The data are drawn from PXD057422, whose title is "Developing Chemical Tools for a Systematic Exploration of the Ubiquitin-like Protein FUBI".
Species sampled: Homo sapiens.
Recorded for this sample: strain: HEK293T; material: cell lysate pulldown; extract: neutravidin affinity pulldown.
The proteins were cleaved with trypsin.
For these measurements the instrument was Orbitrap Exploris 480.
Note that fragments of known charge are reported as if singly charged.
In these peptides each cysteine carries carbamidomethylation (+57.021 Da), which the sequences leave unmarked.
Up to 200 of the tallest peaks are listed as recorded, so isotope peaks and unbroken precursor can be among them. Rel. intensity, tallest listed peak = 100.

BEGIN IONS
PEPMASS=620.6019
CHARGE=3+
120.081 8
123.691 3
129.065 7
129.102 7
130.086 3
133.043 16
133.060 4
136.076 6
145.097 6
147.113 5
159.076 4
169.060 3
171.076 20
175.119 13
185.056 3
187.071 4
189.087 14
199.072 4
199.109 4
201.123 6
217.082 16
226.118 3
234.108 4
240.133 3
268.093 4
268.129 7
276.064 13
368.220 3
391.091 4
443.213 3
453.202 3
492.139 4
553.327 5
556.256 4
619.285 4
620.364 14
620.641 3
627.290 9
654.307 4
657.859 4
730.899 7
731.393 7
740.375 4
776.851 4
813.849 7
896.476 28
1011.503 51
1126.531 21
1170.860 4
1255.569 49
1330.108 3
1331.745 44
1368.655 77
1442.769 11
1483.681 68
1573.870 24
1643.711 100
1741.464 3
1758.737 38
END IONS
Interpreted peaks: 175.119 = y1 +R, 556.256 = y4 +AM[+31.9898]F, 627.290 = y5 +A, 740.375 = y6 +L, 896.476 = y7 +R, 1011.503 = y8 +D, 1126.531 = y9 +D, 1255.569 = y10 +E, 1368.655 = y11 +I, 1483.681 = y12 +D, 1643.711 = y13 +C, 1758.737 = y14 +D, 217.082 = b2 +TD, 492.139 = b4 +CD, 813.849 = y13-NH3++, 199.072 = b2-H2O, 189.087 = a2, 276.064 = int DC, 391.091 = int DCD, 120.081 = imm. F, 133.043 = imm. C(cam)
Sequences that fit: {"TDCDIEDDRLAAM[+31.9898]FR": 0.90}
Mass error: +0.7 ppm
Share of listed intensity explained: 68%
Bonds covered: 12 of 14
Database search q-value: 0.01
Protein: Acetyl-CoA carboxylase 1 (ACACA, Q13085)
Protein's organism: Homo sapiens
Neutral mass: 1858.784 Da
Residues the ladder does not order: A12-F14